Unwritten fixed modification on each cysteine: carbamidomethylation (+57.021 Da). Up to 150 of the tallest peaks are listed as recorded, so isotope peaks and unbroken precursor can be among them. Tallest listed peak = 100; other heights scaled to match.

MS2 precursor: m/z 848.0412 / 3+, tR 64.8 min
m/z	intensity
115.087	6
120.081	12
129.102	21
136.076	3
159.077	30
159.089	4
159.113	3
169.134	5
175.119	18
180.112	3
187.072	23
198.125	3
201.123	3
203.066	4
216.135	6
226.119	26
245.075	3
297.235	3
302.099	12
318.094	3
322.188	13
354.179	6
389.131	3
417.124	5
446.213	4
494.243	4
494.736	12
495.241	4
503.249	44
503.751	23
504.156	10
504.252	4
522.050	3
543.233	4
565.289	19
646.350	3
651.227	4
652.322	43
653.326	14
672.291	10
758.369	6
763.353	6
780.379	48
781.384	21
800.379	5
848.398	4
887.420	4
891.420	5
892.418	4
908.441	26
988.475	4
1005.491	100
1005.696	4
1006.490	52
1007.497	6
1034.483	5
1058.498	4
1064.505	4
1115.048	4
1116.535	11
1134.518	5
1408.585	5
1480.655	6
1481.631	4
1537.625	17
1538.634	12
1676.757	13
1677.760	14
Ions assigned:
imm F: 120.081
a2+: 159.077
y1+: 175.119
b2+: 187.072
int PQ-CO: 198.125
int DS: 203.066
int SK: 216.135
int PQ: 226.119
int DE: 245.075
b3+: 302.099
int DDS: 318.094
y2+: 322.188
int PQQ: 354.179
a4+: 389.131
b4+: 417.124
y7-NH3++: 446.213
y8-H2O++: 494.243
y8-NH3++: 494.736
y8-NH3++ iso1: 495.241
y8++: 503.249
y8++ iso1: 503.751
b5+: 504.156
y8++ iso2: 504.252
y4+: 565.289
b6+: 651.227
y5+: 652.322
y5+ iso1: 653.326
y6-NH3+: 763.353
y6+: 780.379
y6+ iso1: 781.384
y7-NH3+: 891.420
y7-NH3+ iso1: 892.418
y7+: 908.441
y8+: 1005.491
y8+ iso1: 1006.490
y8+ iso2: 1007.497
b14+: 1408.585
y13+: 1480.655
b15+: 1537.625
b15+ iso1: 1538.634
y15+: 1676.757
y15+ iso1: 1677.760
Interpretation: DADDSFSKPVSGSDEPQQSGWFR (0.99)
Calculated monoisotopic mass: 2541.1044 Da
Matched intensity: 83%
Cleavages seen: 15 of 22
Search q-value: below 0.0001
From protein: Protein YIP (LOC101263468, A0A3Q7EPB3)
Position in protein: 58-80
Measured neutral mass: 2541.102 Da

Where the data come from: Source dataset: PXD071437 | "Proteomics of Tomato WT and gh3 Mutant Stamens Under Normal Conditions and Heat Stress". Taxon: Solanum lycopersicum. Proteolysis: trypsin. Acquired on Q Exactive.